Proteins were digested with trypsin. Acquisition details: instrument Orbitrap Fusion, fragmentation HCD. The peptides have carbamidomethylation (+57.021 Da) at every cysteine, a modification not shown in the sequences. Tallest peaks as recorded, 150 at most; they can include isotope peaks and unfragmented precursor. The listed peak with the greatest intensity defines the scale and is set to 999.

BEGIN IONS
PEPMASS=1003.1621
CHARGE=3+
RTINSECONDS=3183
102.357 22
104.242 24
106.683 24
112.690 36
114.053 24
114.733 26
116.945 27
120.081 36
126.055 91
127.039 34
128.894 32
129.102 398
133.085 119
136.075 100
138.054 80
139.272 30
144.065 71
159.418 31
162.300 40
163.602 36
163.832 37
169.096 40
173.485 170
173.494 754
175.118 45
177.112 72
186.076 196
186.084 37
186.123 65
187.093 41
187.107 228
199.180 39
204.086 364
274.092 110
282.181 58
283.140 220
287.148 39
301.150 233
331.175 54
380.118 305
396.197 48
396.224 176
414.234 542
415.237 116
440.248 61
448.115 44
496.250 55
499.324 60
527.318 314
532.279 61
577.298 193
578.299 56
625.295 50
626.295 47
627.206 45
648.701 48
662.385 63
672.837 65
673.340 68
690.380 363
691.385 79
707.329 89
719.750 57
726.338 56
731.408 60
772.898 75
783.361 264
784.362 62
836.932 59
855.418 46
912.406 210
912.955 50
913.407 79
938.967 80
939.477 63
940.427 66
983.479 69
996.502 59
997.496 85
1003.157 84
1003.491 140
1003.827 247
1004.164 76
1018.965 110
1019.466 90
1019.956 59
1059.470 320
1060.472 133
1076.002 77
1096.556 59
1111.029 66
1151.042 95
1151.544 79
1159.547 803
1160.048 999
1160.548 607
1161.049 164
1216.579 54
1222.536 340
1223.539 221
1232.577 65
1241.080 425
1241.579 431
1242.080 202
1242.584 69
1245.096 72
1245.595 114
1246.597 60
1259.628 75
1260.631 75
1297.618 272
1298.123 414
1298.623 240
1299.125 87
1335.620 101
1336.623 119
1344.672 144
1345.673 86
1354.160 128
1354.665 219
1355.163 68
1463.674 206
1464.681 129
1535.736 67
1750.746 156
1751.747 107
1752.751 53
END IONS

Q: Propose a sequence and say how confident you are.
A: DGKILYPALSAKGDDGALYFEGTEGTYR
Conf.: 99%

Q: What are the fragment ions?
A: 120.081 F immonium; 136.075 Y immonium; 169.096 int. PA; 175.118 y1+; 186.123 int. GK; 282.181 int. PAL; 283.140 b3-H2O+; 301.150 b3+; 396.224 b4-H2O+; 414.234 b4+; 415.237 b4+ 13C; 440.248 int. PALSA; 496.250 y4+; 499.324 a5+; 527.318 b5+; 625.295 y5+; 662.385 a6+; 690.380 b6+; 691.385 b6+ 13C; 726.338 y6+; 772.898 b15++; 783.361 y7+; 784.362 y7+ 13C; 836.932 b17++; 912.406 y8+; 913.407 y8+ 13C; 1003.157 prec+++; 1003.491 prec+++ 13C; 1003.827 prec+++ 13C2; 1004.164 prec+++ 13C3; 1018.965 y19++; 1019.466 y19++ 13C; 1059.470 y9+; 1060.472 y9+ 13C; 1111.029 y21++; 1151.042 y22-NH3++; 1151.544 y22-NH3++ 13C; 1159.547 y22++; 1160.048 y22++ 13C; 1160.548 y22++ 13C2; 1161.049 y22++ 13C3; 1222.536 y10+; 1223.539 y10+ 13C; 1232.577 y23-NH3++; 1241.080 y23++; 1241.579 y23++ 13C; 1242.080 y23++ 13C2; 1242.584 y23++ 13C3; 1297.618 y24++; 1298.123 y24++ 13C; 1298.623 y24++ 13C2; 1299.125 y24++ 13C3; 1335.620 y11+; 1336.623 y11+ 13C; 1354.160 y25++; 1354.665 y25++ 13C; 1355.163 y25++ 13C2; 1463.674 y13+; 1464.681 y13+ 13C; 1750.746 y16+; 1751.747 y16+ 13C; 1752.751 y16+ 13C2

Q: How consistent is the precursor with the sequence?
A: A theoretical m/z of 1003.1610 puts the error at +1.1 ppm.

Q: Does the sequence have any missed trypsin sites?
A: Total missed: 2 (after K3 and K12).